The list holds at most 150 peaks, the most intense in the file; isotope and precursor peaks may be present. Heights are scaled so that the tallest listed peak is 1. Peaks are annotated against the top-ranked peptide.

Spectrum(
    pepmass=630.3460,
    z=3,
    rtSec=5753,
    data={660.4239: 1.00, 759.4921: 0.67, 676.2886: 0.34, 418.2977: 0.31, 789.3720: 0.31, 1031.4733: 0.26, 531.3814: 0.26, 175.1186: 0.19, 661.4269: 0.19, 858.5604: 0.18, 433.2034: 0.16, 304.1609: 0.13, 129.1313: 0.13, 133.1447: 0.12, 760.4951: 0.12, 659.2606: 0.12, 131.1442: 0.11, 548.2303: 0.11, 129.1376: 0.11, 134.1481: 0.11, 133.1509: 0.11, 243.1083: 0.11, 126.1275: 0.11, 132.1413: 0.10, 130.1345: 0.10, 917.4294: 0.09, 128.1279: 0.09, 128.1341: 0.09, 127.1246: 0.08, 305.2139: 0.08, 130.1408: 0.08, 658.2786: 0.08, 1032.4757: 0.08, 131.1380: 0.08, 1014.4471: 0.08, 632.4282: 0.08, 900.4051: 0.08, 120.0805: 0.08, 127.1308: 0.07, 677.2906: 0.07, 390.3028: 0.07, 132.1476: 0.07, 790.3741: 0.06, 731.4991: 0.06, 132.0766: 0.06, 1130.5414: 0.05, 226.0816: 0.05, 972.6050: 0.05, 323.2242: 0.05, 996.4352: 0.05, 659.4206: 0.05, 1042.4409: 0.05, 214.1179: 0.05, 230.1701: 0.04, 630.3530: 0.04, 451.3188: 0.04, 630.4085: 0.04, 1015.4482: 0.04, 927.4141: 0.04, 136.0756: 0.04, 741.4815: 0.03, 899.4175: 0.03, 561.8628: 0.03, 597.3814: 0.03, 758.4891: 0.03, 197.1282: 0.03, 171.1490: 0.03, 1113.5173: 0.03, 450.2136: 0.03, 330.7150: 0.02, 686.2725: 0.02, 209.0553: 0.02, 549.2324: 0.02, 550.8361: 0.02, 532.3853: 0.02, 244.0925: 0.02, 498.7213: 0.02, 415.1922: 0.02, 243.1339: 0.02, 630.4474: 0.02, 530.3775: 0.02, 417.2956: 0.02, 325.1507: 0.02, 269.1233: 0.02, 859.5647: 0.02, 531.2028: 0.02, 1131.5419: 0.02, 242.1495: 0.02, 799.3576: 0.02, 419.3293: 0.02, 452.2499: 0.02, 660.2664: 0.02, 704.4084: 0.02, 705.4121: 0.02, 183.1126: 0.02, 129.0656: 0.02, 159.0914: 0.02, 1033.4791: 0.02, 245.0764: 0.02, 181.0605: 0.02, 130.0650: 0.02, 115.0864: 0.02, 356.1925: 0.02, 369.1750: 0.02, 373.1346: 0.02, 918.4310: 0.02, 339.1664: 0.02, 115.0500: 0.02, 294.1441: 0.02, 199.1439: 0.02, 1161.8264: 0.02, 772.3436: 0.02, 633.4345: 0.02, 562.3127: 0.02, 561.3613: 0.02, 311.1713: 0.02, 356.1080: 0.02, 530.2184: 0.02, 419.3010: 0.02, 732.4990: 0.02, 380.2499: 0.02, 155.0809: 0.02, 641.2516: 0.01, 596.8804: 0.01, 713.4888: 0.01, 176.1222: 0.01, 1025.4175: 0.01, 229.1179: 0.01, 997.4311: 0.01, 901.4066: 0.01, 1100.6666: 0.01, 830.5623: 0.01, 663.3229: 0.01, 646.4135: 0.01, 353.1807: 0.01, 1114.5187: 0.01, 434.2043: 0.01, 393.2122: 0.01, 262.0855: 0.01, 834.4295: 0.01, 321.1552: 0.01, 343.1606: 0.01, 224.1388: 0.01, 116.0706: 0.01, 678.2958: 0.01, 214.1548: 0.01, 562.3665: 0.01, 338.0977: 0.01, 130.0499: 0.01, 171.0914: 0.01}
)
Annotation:
126.1275,tag reporter
127.1246,tag reporter
127.1308,tag reporter
128.1279,tag reporter
128.1341,tag reporter
129.1313,tag reporter
129.1376,tag reporter
130.1345,tag reporter
130.1408,tag reporter
131.1380,tag reporter
131.1442,tag reporter
132.1413,tag reporter
132.1476,tag reporter
133.1447,tag reporter
133.1509,tag reporter
134.1481,tag reporter
171.1490,int(VV-CO)
175.1186,y1
176.1222,y1 13C
199.1439,int(VV)
214.1179,int(VN)
214.1548,int(QI-CO)
229.1179,int(EV)
242.1495,int(QI)
243.1083,int(NQ)
243.1339,int(LE)
244.0925,int(QD)
245.0764,int(DE)
304.1609,y2
305.2139,intact tag
356.1925,int(NQI)
373.1346,int(QDE)
390.3028,a1
415.1922,y3-H2O
418.2977,b1
419.3010,b1 13C
433.2034,y3
434.2043,y3 13C
450.2136,y7-H2O^2
530.2184,y4-H2O
531.2028,y4-NH3
531.3814,b2
532.3853,b2 13C
548.2303,y4
549.2324,y4 13C
632.4282,a3
633.4345,a3 13C
658.2786,y5-H2O
659.2606,y5-NH3
660.2664,y5-NH3 13C
660.4239,b3
661.4269,b3 13C
676.2886,y5
677.2906,y5 13C
678.2958,y5 13C2
731.4991,a4
732.4990,a4 13C
741.4815,b4-H2O
759.4921,b4
760.4951,b4 13C
772.3436,y6-NH3
789.3720,y6
790.3741,y6 13C
830.5623,a5
858.5604,b5
859.5647,b5 13C
899.4175,y7-H2O
900.4051,y7-NH3
901.4066,y7-NH3 13C
917.4294,y7
918.4310,y7 13C
972.6050,b6
1014.4471,y8-NH3
1015.4482,y8-NH3 13C
1031.4733,y8
1032.4757,y8 13C
1033.4791,y8 13C2
1100.6666,b7
1113.5173,y9-NH3
1114.5187,y9-NH3 13C
1130.5414,y9
1131.5419,y9 13C
Peptide: [TMTpro]-ILEVVNQIQDEER
ID confidence: 99%
Modified residues: a TMTpro tag on the N-terminus | Explained intensity: 83% | Bond coverage: 12 of 12 | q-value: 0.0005 | Species: Homo sapiens | Precursor neutral mass: 1888.016 Da

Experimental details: Origin (species): Homo sapiens. The protein sample was treated with trypsin for digestion. The instrument in this experiment was Orbitrap Exploris 480; ions were fragmented by HCD.